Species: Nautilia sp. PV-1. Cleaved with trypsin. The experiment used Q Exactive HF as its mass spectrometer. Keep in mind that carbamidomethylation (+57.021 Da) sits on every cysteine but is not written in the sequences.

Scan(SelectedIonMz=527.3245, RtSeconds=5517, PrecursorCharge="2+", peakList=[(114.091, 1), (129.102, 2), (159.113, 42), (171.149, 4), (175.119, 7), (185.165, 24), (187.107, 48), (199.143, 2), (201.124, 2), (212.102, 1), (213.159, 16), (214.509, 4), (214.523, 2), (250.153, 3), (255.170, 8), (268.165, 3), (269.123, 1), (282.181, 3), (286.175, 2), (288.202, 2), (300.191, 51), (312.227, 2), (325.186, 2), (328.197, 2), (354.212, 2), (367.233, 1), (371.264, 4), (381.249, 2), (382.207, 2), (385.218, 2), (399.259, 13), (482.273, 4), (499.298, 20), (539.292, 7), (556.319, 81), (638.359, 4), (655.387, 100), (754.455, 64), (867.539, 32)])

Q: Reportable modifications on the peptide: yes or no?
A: None.

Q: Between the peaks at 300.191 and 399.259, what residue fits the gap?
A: The two peaks differ by 99.068; this matches valine (V), residue mass 99.068.

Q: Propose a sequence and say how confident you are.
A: SVIVVGPNLR
Confidence: 0.99

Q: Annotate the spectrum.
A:
mz,ion
175.119,y1
288.202,y2
499.298,y4
556.319,y5
655.387,y6
328.197,y6(2+)
754.455,y7
867.539,y8
187.107,b2
300.191,b3
399.259,b4
385.218,y3-NH3
482.273,y4-NH3
539.292,y5-NH3
638.359,y6-NH3
282.181,b3-H2O
381.249,b4-H2O
159.113,a2
371.264,a4
171.149,internal-VV-CO
185.165,internal-VI-CO
199.143,internal-VV
212.102,internal-PN
213.159,internal-VI
269.123,internal-GPN
312.227,internal-VIV
325.186,internal-PNL
382.207,internal-GPNL

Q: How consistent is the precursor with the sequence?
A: The calculated m/z is 527.3244, so the error is +0.2 ppm.